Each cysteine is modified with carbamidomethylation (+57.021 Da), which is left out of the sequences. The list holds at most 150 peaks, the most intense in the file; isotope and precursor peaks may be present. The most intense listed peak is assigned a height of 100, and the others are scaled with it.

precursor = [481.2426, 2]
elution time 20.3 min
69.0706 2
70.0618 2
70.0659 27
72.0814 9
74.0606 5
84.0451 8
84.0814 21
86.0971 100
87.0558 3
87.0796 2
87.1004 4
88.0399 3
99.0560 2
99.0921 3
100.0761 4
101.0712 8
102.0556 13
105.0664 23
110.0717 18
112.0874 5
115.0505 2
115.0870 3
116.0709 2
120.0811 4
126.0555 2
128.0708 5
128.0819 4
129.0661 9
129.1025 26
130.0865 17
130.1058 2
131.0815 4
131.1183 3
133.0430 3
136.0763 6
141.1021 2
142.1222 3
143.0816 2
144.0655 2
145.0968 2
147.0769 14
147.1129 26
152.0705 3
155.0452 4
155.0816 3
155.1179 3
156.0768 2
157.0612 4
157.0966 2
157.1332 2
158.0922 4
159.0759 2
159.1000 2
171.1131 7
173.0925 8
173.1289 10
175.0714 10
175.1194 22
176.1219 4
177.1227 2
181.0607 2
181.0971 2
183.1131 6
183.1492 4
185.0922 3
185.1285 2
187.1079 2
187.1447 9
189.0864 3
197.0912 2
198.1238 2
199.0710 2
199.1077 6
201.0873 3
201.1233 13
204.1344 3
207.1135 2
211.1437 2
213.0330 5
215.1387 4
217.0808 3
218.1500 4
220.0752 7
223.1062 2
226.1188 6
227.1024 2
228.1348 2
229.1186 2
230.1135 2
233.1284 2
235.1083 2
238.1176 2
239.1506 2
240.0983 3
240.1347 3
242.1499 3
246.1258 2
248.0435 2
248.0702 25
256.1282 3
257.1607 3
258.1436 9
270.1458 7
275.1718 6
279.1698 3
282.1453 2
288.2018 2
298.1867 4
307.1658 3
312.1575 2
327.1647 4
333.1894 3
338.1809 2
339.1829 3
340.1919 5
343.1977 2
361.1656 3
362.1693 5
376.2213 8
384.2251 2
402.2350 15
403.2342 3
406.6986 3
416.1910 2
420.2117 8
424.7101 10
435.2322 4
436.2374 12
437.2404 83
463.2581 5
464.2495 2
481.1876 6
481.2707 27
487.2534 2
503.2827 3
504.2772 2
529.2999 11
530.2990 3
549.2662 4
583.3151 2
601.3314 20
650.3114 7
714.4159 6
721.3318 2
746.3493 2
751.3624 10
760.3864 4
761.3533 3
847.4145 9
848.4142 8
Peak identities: y1 +K = 147.1129, y2 +Q = 275.1718, y3 +T = 376.2213, y4 +Q = 504.2772, y5 +P = 601.3314, y6 +L = 714.4159, b2 +SC = 248.0702, y1-18 = 129.1025, y1-17 = 130.0865, y2-18 = 257.1607, y2-17 = 258.1436, y4-17 = 487.2534, y5-18 = 583.3151, a2 = 220.0752, internal PQT = 327.1647, immonium P = 70.0659, immonium T = 74.0606, immonium Q-17 = 84.0451, immonium K-17 = 84.0814, immonium L/I = 86.0971, immonium Q = 101.0712, immonium C(cam) = 133.0430, immonium L/I 13C = 87.1004, y1-18 13C = 130.1058
Best candidate: SCLPQTQK (confidence 99%)
Calculated monoisotopic mass: 960.4699 Da | Share of listed intensity explained: 34% | Source protein: NADH dehydrogenase [ubiquinone] 1 alpha subcomplex subunit 8 (ndua-8, Q9BL03) | Position in protein: 80-87 | Residues the ladder does not order: S1-C2

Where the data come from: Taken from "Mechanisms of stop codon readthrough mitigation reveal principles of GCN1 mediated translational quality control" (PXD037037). Species listed for the study: Caenorhabditis elegans and Homo sapiens. Protease: trypsin. Instrument = Q Exactive HF; fragmentation = HCD.